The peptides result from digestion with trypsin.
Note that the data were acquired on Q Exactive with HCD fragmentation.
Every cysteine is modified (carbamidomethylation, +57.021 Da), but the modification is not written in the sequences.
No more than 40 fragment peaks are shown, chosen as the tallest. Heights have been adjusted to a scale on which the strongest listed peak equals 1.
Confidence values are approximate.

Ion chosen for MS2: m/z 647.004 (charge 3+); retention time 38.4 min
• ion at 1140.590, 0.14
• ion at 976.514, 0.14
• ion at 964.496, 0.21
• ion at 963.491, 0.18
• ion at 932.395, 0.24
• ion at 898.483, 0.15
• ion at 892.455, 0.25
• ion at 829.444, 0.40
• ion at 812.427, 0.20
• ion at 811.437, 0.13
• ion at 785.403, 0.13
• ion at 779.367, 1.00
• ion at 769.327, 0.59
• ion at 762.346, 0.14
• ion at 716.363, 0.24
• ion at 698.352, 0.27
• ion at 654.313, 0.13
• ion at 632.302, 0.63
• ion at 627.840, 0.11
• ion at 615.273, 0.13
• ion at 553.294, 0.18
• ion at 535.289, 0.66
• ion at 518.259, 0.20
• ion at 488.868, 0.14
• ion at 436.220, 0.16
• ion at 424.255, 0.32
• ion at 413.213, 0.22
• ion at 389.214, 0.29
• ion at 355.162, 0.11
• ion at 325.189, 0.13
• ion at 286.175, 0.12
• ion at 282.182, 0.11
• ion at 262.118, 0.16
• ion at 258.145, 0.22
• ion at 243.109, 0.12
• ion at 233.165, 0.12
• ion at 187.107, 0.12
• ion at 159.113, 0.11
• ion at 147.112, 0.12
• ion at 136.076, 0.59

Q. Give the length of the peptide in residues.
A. 16 amino acid residues.

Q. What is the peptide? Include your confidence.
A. EPLNVYLFALFNENQK
Probability: 99%
Close rivals: none

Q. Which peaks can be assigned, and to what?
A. 779.367: y6, 535.289: b5-H2O, 632.302: y5, 136.076: Imm-Y, 829.444: b7, 424.255: internal PLNV, 389.214: y3, 698.352: b6-H2O, 892.455: y7, 716.363: b6, 258.145: y2-NH3, 964.496: y8 isotope, 518.259: y4, 812.427: b7-NH3, 553.294: b5, 963.491: y8, 436.220: b4-H2O, 262.118: internal FN, 976.514: b8, 762.346: y6-NH3, 615.273: y5-NH3, 811.437: b7-H2O, 325.189: internal PLN, 147.112: y1, 243.109: internal NQ

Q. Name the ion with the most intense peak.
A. That peak, m/z 779.367, is y6: the last 6 residues (FNENQK), charge 1+.